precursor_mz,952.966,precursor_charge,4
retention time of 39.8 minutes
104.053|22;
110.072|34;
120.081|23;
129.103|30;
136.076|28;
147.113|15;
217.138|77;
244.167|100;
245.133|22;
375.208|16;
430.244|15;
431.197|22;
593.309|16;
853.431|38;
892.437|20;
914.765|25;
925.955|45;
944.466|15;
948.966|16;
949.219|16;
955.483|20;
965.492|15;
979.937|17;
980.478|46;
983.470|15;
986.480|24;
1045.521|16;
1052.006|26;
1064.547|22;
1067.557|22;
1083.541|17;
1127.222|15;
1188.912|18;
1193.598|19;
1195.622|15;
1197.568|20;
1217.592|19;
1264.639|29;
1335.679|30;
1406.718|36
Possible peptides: {"MIGEMLGKDIEVVYQHDPNSGHYQITPYAFMPK": 0.90}
Bond coverage: 15 of 32; Protein: NAD-dependent epimerase/dehydratase family protein (DVU_0342, Q72F72); Position in protein: 228-260; Taxon: Nitratidesulfovibrio vulgaris; Observed mass: 3807.835 Da
Interpreted peaks: 244.167 y2, 217.138 a2, 925.955 y16 2+, 853.431 y7, 110.072 Imm-H, 129.103 y1-H2O, 136.076 Imm-Y, 1052.006 y18 2+, 914.765 b24 3+, 120.081 Imm-F, 104.053 Imm-M, 1067.557 y9, 245.133 b2, 431.197 b4, 1197.568 y20 2+, 1217.592 b11, 1188.912 y31 3+, 375.208 y3, 593.309 y5, 1045.521 y27 3+, 983.470 y17 2+, 1195.622 y10, 147.113 y1

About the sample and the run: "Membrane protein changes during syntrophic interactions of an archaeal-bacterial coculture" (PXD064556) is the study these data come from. Organisms in this study: Nitratidesulfovibrio vulgaris str. Hildenborough and Methanococcus maripaludis S2. Enzyme used for proteolysis: trypsin. The spectra come from Orbitrap Exploris 480, and fragmentation was by HCD.